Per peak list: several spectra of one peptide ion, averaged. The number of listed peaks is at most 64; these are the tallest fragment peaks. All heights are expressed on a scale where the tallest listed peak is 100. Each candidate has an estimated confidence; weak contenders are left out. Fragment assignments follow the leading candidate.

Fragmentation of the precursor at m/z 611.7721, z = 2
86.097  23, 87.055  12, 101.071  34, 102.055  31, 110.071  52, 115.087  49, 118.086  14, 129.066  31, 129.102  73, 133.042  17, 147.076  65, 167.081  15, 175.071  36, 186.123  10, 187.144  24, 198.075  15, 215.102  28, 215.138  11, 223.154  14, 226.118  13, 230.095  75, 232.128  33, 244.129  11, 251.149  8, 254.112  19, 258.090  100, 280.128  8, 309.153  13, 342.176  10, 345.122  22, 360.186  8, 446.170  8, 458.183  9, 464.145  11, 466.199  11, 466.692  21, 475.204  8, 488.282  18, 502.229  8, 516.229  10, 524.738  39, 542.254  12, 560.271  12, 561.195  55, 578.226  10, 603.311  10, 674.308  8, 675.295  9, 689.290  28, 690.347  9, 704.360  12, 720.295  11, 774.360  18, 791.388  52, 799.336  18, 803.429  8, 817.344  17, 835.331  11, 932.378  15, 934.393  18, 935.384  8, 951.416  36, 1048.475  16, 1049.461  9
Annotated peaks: imm. N (87.06), imm. Q (101.07), y1 (118.09), imm. C(cam) (133.04), a2 (147.08), b2 (175.07), y2-NH3 (215.10), y2 (232.13), a3 (244.13), b3-H2O (254.11), y3-H2O (342.18), SPC[Carbamidomethyl] internal (345.12), y3 (360.19), PC[Carbamidomethyl]ST internal (446.17), C[Carbamidomethyl]STD internal (464.15), y4 (488.28), y9-NH3(2+) (516.23), y9(2+) (524.74), PC[Carbamidomethyl]STD internal (561.20), y5 (603.31), PC[Carbamidomethyl]STDK internal (689.29), y6 (704.36), y7-NH3 (774.36), y7 (791.39), y8-NH3 (934.39), y8-NH3 iso1 (935.38), y8 (951.42), y9 (1048.48)
Ranked matches:
1) SSPC[Carbamidomethyl]STDKQNV (0.99)
Matched intensity: 46%
Bonds covered: 9 of 10
Protein: Murinoglobulin-1 (Mug1, P28665)
Residues: 1466-1476
Residues the ladder does not order: none

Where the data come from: The sample analysed here came from Mus musculus. Fragmentation type: HCD.